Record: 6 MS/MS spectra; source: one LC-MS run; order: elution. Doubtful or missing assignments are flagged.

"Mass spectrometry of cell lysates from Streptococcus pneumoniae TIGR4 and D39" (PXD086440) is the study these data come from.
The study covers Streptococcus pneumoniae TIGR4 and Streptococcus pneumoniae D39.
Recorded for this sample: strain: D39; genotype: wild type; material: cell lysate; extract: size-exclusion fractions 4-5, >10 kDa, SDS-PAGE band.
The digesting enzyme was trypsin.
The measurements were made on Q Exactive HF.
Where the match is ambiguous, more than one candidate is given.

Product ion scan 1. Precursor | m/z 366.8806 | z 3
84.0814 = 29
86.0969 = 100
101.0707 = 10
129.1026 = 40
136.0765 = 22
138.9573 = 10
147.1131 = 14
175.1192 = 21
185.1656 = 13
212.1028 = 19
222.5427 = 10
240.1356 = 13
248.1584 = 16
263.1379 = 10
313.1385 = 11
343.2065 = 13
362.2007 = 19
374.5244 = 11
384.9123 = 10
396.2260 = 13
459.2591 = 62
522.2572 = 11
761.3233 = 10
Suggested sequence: QKGVNIPNTK [90%]
Molecular formula: C47H83N15O15; Explained intensity: 69%; Source protein: Pyruvate kinase (pyk, A0A0H2ZQE0)
Peaks accounted for:
m/z 84.0814: imm(K-NH3)
m/z 86.0969: imm(L/I)
m/z 101.0707: a1
m/z 129.1026: y1-H2O
m/z 147.1131: y1
m/z 212.1028: int PN
m/z 240.1356: b2-NH3
m/z 248.1584: y2
m/z 362.2007: y3
m/z 396.2260: b4-NH3
m/z 459.2591: y4

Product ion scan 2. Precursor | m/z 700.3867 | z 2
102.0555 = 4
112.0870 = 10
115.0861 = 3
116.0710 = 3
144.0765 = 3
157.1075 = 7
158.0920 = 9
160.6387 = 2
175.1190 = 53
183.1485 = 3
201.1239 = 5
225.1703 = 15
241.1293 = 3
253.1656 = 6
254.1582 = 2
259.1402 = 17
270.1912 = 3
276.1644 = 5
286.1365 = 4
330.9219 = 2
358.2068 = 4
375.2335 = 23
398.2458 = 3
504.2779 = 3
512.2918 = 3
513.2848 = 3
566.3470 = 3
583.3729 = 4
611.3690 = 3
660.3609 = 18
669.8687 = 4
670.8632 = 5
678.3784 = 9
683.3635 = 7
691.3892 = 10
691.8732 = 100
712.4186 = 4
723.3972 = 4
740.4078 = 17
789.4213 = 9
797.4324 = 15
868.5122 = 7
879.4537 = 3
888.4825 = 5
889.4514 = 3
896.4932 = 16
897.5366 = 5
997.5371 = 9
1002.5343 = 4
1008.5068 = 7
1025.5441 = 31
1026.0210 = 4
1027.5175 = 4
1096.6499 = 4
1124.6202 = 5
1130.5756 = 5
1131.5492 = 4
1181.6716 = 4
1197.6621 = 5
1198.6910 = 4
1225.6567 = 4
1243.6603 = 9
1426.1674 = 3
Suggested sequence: RIQNVEGVEVTR [99%]
Molecular formula: C58H102N20O20; Explained intensity: 78%; Source protein: Glyceraldehyde-3-phosphate dehydrogenase (gap, A0A0H2ZNS0)
Peaks accounted for:
m/z 102.0555: imm(E)
m/z 112.0870: imm(R-NH3)
m/z 157.1075: y1-H2O
m/z 158.0920: y1-NH3
m/z 175.1190: y1
m/z 201.1239: int VT
m/z 253.1656: b2-NH3
m/z 259.1402: y2-NH3
m/z 270.1912: b2
m/z 276.1644: y2
m/z 358.2068: y3-NH3
m/z 375.2335: y3
m/z 398.2458: b3
m/z 504.2779: y4
m/z 512.2918: b4
m/z 611.3690: b5
m/z 660.3609: y6
m/z 691.3892: parent-H2O^2+
m/z 691.8732: parent-NH3^2+
m/z 740.4078: b6
m/z 789.4213: y7
m/z 797.4324: b7
m/z 879.4537: b8-NH3
m/z 888.4825: y8
m/z 896.4932: b8
m/z 997.5371: a9
m/z 1002.5343: y9
m/z 1008.5068: b9-NH3
m/z 1025.5441: b9
m/z 1124.6202: b10
m/z 1130.5756: y10
m/z 1197.6621: a11
m/z 1225.6567: b11
m/z 1243.6603: y11

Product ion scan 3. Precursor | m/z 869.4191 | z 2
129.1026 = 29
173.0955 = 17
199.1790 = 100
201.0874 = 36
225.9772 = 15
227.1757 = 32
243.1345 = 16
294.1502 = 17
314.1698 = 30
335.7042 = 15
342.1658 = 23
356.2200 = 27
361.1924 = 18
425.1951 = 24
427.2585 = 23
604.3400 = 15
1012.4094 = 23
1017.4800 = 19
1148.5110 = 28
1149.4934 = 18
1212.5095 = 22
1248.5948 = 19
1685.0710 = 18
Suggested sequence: LIEAVAETDEELMM[+15.9949]K [80%] or LIEAVAETDEELM[+15.9949]MK [10%]
Source protein: Elongation factor G (fusA, Q04MH7)
Peaks accounted for for the leading candidate:
m/z 129.1026: y1-H2O
m/z 199.1790: a2
m/z 201.0874: int EA
m/z 227.1757: b2
m/z 243.1345: int IE
m/z 294.1502: y2
m/z 356.2200: b3
m/z 361.1924: y3-CH4SO
m/z 425.1951: y3
m/z 427.2585: b4
m/z 1212.5095: y10

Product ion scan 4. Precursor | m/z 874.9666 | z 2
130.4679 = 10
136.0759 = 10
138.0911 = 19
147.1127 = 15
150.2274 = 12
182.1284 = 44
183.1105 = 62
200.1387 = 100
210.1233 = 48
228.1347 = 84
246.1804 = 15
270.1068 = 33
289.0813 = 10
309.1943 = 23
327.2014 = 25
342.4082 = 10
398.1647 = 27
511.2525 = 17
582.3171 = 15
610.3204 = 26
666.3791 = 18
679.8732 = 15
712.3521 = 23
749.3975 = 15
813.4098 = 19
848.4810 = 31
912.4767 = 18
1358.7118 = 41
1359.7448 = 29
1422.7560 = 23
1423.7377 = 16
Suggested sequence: QVVPGDQLVM[+15.9949]TATFVK [90%]
Molecular formula: C78H129N19O24S; Explained intensity: 61%; Source protein: 3-hydroxyacyl-[acyl-carrier-protein] dehydratase FabZ (fabZ, Q04M51)
Peaks accounted for:
m/z 147.1127: y1
m/z 200.1387: a2
m/z 210.1233: b2-H2O
m/z 228.1347: b2
m/z 246.1804: y2
m/z 270.1068: int PGD
m/z 309.1943: b3-H2O
m/z 327.2014: b3
m/z 398.1647: int PGDQ
m/z 511.2525: int PGDQL
m/z 610.3204: int PGDQLV
m/z 666.3791: y6
m/z 813.4098: y7
m/z 848.4810: y8-CH4SO
m/z 912.4767: y8
m/z 1422.7560: y13

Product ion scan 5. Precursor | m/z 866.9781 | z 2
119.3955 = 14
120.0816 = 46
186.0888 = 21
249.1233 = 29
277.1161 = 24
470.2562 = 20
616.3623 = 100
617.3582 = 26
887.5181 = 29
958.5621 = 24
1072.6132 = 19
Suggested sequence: VTFEGQLATAVPSSVVK [60%]
Peaks accounted for:
m/z 120.0816: imm(F)
m/z 186.0888: int GQ
m/z 249.1233: int TF
m/z 277.1161: int FE
m/z 616.3623: y6
m/z 887.5181: y9
m/z 958.5621: y10

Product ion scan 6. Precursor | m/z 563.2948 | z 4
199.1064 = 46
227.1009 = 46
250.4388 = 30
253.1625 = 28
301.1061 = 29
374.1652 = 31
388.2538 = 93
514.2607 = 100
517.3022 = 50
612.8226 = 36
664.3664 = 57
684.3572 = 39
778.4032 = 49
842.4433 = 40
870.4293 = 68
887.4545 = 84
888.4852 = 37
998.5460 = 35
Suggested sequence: LRDELGWKPEFTNFEAGLK [90%]
Molecular formula: C104H156N26O30; Explained intensity: 64%; Source protein: dTDP-glucose 4,6-dehydratase (cps2N, Q04MA3)
Peaks accounted for:
m/z 199.1064: int PE-CO
m/z 227.1009: int PE
m/z 253.1625: b2-NH3
m/z 388.2538: y4
m/z 514.2607: b4
m/z 517.3022: y5
m/z 612.8226: b10^2+
m/z 664.3664: y6
m/z 684.3572: b6
m/z 778.4032: y7
m/z 998.5460: b8